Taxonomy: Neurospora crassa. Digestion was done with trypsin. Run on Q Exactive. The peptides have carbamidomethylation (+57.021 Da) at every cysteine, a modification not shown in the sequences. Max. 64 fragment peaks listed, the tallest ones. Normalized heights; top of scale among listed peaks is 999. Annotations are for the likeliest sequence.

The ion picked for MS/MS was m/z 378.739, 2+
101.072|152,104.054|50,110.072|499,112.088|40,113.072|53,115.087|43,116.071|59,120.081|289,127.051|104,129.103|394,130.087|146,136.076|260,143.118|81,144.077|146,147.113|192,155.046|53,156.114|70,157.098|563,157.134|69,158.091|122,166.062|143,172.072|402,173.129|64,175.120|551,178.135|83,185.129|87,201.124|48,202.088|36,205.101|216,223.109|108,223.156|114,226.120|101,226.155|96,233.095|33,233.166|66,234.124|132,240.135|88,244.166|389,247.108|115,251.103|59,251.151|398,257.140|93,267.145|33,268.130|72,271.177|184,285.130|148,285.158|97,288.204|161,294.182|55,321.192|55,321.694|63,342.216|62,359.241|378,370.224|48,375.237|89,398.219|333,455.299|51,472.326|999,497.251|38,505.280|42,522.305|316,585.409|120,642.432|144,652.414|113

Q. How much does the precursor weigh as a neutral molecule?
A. In daltons, 755.463, from (m/z − 1.00728) × 2.

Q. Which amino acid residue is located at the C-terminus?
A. Arginine, i.e. R.

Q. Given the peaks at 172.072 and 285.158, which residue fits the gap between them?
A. The gap amounts to 113.086; the matching residue is leucine or isoleucine (L/I) at residue mass 113.084.

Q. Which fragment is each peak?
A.
y1 175.120
y2 288.204
y3 359.241
y4 472.326
y5 585.409
y6 642.432
b2 172.072
b3 285.158
y1-NH3 158.091
y2-NH3 271.177
y3-NH3 342.216
y4-NH3 455.299
b2-NH3 155.046
b3-H2O 267.145
b3-NH3 268.130
a2 144.077
p-NH3 2+ 370.224
immonium R-NH3 112.088

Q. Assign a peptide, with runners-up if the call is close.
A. NGILALR [high]

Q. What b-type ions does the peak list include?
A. b2 and b3.